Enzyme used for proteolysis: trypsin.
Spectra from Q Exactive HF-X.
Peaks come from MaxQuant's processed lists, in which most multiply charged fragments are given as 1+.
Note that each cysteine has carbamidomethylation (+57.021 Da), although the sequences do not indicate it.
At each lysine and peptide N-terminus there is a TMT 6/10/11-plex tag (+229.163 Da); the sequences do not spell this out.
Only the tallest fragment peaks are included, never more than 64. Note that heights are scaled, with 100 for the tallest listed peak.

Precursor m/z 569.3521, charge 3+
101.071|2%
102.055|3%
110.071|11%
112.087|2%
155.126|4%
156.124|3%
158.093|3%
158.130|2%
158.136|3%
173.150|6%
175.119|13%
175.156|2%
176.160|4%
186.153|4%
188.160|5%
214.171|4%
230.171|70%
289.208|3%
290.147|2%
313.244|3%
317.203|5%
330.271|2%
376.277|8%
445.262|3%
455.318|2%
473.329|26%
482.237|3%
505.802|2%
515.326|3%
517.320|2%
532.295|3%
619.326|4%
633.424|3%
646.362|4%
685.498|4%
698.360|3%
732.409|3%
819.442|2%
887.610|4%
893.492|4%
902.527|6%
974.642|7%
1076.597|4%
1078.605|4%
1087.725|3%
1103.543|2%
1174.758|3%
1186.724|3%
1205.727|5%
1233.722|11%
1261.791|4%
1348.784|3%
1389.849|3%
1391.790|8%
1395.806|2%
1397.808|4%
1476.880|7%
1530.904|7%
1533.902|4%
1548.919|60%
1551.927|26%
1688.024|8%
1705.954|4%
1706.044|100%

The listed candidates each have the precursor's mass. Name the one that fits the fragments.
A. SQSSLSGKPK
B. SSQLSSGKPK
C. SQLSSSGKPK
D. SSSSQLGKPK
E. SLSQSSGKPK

A

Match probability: 0.99
Peak assignments: 101.071 (Q immonium) | 230.171 (whole tag) | 289.208 (a1) | 317.203 (b1) | 376.277 (y1) | 445.262 (b2) | 455.318 (y2-H2O) | 473.329 (y2) | 532.295 (b3) | 619.326 (b4) | 732.409 (b5) | 819.442 (b6) | 887.610 (y4) | 974.642 (y5) | 1087.725 (y6) | 1174.758 (y7) | 1205.727 (a8) | 1233.722 (b8) | 1261.791 (y8) | 1389.849 (y9) | 1706.044 (p)